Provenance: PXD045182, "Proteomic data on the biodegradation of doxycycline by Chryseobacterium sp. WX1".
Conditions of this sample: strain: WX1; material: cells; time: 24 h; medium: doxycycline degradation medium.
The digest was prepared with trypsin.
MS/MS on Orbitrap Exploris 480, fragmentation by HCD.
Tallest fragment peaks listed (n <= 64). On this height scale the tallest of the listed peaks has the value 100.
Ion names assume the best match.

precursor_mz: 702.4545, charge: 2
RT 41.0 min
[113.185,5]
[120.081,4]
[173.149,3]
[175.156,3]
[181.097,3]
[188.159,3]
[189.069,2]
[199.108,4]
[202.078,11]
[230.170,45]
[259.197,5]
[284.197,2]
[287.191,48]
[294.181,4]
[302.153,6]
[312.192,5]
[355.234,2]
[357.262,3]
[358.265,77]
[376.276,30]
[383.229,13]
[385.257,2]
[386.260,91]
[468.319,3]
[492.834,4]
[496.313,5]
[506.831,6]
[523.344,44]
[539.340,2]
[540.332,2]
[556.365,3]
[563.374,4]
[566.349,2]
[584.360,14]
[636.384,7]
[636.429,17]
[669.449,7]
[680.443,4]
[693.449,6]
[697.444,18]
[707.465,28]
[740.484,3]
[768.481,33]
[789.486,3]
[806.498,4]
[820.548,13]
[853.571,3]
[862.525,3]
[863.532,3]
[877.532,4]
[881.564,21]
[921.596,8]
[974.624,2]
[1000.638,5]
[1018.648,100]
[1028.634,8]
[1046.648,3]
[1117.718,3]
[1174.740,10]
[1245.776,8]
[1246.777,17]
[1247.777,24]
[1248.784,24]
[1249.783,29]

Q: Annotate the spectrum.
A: y1 +K(+229.16) = 376.276, y2 +F = 523.344, y3 +I = 636.429, y4 +A = 707.465, y5 +L = 820.548, y6 +T = 921.596, y7 +P = 1018.648, y8 +V = 1117.718, b1 +(+229.16)-G = 287.191, b2 +V = 386.260, b4 +PT = 584.360, b5 +L = 697.444, b6 +A = 768.481, b7 +I = 881.564, b8 +F = 1028.634, y7-H2O = 1000.638, b4-H2O = 566.349, a1 = 259.197, a2 = 358.265, a4 = 556.365, a5 = 669.449, a6 = 740.484, a7 = 853.571, precursor-H2O^2+ = 693.449, int PT-H2O = 181.097, int PT = 199.108, int PTL-H2O = 294.181, int PTL = 312.192, int PTLA = 383.229, int PTLAI = 496.313, immonium F = 120.081, intact tag = 230.170

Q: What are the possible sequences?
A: (+229.16)-GVPTLAIFK(+229.16) 0.99

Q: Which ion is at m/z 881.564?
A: m/z 881.564 represents b7, namely the first 7 residues (GVPTLAI), charge 1+.

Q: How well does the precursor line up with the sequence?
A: Error -0.7 ppm vs. calculated m/z 702.4550.

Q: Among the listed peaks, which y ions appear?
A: y1, y2, y3, y4, y5, y6, y7 and y8.

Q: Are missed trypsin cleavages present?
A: None.